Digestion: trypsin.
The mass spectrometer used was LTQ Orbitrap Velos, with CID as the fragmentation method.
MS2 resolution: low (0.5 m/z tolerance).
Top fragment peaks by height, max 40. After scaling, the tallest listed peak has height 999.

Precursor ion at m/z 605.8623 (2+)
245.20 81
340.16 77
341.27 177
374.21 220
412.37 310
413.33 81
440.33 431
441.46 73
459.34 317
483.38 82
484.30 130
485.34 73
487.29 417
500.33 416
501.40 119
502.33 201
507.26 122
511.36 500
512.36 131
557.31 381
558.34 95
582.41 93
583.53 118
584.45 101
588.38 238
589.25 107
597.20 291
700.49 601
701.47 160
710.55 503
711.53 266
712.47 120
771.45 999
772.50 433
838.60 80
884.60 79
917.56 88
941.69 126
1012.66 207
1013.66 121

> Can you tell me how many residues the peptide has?
The peptide has 12 residues.

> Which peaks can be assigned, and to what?
m/z 412.37: a5
m/z 440.33: b5
m/z 441.46: b5 isotope
m/z 483.38: a6 or y4-NH3
m/z 500.33: y4
m/z 501.40: y4 isotope
m/z 511.36: b6
m/z 512.36: b6 isotope
m/z 582.41: a7
m/z 597.20: prec-H2O++
m/z 700.49: y6
m/z 701.47: y6 isotope
m/z 711.53: b8
m/z 712.47: b8 isotope
m/z 771.45: y7
m/z 772.50: y7 isotope
m/z 884.60: y8
m/z 941.69: y9
m/z 1012.66: y10
m/z 1013.66: y10 isotope

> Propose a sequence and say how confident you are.
VVAGIAVTPLDR
Match probability: 99%

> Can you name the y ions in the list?
y4, y6, y7, y8, y9 and y10.

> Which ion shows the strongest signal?
m/z 771.45 is y7: the last 7 residues (AVTPLDR), charge 1+.

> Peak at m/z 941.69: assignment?
The signal at m/z 941.69 corresponds to y9, namely the last 9 residues (GIAVTPLDR), charge 1+.

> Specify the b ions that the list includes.
b5, b6 and b8.